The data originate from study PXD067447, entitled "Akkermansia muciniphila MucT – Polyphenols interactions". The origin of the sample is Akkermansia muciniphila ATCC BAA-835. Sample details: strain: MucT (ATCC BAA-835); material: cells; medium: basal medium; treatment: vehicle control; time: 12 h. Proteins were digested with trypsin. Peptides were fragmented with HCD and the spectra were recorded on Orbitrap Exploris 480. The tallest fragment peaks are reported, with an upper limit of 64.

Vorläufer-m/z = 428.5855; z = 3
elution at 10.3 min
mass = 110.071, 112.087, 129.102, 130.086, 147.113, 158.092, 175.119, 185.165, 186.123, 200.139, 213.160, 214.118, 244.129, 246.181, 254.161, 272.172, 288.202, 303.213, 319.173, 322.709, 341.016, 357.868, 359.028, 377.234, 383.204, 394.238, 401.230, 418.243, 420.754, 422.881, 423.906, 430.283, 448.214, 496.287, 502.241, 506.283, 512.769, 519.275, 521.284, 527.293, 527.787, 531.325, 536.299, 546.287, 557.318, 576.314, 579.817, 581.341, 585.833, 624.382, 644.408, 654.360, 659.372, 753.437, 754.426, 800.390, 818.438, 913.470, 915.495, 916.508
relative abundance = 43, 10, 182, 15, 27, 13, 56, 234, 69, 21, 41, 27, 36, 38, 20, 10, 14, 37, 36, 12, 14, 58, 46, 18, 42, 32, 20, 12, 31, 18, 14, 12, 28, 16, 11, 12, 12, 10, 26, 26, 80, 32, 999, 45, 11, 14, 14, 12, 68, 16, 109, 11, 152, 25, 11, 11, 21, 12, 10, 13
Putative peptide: LVPRLEKEGSR
ID confidence: near certain, 99%
Formula: C55H98N18O17; Mass error: -0.8 ppm; Explained intensity: 57%; Backbone bonds with an ion: 7 of 10; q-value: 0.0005; From protein: Glycosyl transferase group 1 (Amuc_0442, B2UNG8); Measured neutral mass: 1282.735 Da; Order not fixed by the main ion series: P3-R4, L5-E6, G9-S10
Ion assignments:
* 112.087 = imm R-NH3
* 158.092 = y1-NH3
* 175.119 = y1
* 185.165 = a2
* 213.160 = b2
* 254.161 = PR internal
* 319.173 = y3
* 357.868 = y9+++
* 448.214 = y4
* 496.287 = PRLE internal
* 527.293 = y9-H2O++
* 527.787 = y9-NH3++
* 536.299 = y9++
* 576.314 = y5
* 585.833 = y10++
* 624.382 = PRLEK internal
* 818.438 = y7